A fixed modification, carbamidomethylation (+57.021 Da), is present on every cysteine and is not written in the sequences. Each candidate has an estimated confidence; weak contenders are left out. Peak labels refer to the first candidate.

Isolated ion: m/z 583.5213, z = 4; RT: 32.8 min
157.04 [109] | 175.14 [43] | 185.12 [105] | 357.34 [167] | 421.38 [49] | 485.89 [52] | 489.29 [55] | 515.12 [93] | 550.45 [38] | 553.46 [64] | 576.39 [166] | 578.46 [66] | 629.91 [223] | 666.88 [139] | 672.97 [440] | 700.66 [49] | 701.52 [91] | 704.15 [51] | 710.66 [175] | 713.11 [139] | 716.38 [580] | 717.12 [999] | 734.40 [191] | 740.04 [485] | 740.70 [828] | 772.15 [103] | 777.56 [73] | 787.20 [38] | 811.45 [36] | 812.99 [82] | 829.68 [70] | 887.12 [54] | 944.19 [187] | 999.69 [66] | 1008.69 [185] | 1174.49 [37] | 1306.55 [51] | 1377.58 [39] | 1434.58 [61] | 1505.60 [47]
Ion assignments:
m/z 716.38: y18(3+)
m/z 740.04: y19(3+)
m/z 629.91: y16(3+)
m/z 944.19: y16(2+)
m/z 1008.69: y17(2+)
m/z 710.66: y18-18(3+) or y18-17(3+)
m/z 357.34: y6(2+)
m/z 576.39: y5
m/z 713.11: y6
m/z 666.88: y17-18(3+)
m/z 157.04: a2 or y1-18
m/z 185.12: b2
m/z 772.15: y13(2+)
m/z 515.12: y13(3+)
m/z 829.68: y14(2+)
m/z 999.69: y17-18(2+)
m/z 553.46: y14(3+)
m/z 489.29: y4
m/z 887.12: y15(2+)
m/z 485.89: y8(2+)
m/z 421.38: y7(2+)
m/z 175.14: y1
m/z 550.45: y9(2+)
Suggested sequence: IAMENDDGRTEEEKHSSVQR [secure, 99%]
Mods: none
Monoisotopic mass: 2330.0557 Da
Mass error: +0.2 ppm
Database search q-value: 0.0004
Organism: Pogona vitticeps
Measured neutral mass: 2330.056 Da
Residues whose order the peaks leave open: G8-E11, S17-Q19

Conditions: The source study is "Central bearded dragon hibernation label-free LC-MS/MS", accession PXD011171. The sample analysed here came from Pogona vitticeps. Enzyme: trypsin. The peptides were measured on Orbitrap Fusion Lumos. Expect fragment mass errors of up to 0.5 m/z.